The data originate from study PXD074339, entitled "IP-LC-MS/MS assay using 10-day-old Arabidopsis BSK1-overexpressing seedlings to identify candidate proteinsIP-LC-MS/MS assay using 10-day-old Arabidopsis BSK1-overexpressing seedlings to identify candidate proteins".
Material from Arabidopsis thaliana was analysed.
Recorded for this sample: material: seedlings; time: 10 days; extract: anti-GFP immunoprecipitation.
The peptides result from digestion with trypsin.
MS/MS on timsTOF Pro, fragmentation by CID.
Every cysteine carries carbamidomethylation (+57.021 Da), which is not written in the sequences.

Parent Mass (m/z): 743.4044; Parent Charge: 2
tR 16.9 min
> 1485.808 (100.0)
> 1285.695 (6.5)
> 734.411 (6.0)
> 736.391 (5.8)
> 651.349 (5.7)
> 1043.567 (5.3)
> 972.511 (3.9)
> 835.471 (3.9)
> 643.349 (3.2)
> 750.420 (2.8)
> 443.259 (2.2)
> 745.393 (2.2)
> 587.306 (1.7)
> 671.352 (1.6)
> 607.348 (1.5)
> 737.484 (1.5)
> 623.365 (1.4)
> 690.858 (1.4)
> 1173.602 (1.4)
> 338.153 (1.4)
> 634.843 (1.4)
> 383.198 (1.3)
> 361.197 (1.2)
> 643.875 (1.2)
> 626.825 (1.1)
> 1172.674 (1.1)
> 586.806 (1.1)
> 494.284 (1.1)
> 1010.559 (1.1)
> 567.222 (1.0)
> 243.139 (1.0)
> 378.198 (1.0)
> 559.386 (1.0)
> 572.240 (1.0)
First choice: SLIEAHVEKTGSSK, probability 99%
Modified residues: none
Intensity explained: 87%
Cleavages seen: 9 of 13
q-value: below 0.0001
Order not fixed by the main ion series: S1-L2, K9-T10, G11-S12, S13-K14
Matched peaks:
y4	378.198
b4	443.259
y11++	586.806
y6	607.348
b12++	626.825
y12-NH3++	634.843
y12++	643.349
b6	651.349
precursor-H2O++	734.411
y7	736.391
b7	750.420
y8	835.471
y9	972.511
y10	1043.567
y12	1285.695
precursor	1485.808